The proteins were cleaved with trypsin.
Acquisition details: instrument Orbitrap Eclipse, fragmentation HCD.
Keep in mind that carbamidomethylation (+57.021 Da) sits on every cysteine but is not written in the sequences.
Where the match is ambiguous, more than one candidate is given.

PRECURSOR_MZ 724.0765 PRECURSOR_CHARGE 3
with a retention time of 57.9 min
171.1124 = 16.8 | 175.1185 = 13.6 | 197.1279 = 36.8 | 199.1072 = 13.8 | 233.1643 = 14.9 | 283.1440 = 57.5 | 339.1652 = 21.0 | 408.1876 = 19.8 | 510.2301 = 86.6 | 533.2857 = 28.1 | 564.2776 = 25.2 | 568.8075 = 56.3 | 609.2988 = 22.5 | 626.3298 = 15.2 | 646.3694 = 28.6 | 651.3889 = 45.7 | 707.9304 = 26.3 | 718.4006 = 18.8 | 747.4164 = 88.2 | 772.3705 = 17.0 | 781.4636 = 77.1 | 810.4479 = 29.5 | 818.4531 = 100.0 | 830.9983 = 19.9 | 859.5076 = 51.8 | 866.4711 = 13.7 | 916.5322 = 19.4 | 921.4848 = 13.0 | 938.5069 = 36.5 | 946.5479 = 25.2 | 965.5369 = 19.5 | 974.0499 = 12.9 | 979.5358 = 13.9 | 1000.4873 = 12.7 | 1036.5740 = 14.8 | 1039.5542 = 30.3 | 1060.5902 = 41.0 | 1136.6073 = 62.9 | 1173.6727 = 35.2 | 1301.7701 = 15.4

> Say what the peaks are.
175.1185 y1
533.2857 y4
646.3694 y5
747.4164 y6
818.4531 y7
946.5479 y8
1060.5902 y9
1173.6727 y10
1301.7701 y11
651.3889 y11^2
707.9304 y12^2
781.4636 y13^2
830.9983 y14^2
859.5076 y15^2
916.5322 y16^2
339.1652 b3
510.2301 b5
609.2988 b6
979.5358 b9-18
197.1279 a2
718.4006 prec-17^3

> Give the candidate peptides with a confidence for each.
  [Gln->pyro-Glu]-QINNGVFIKLNKATINMLR	0.99

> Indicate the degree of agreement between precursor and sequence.
Computed m/z 724.0770, giving -0.7 ppm error.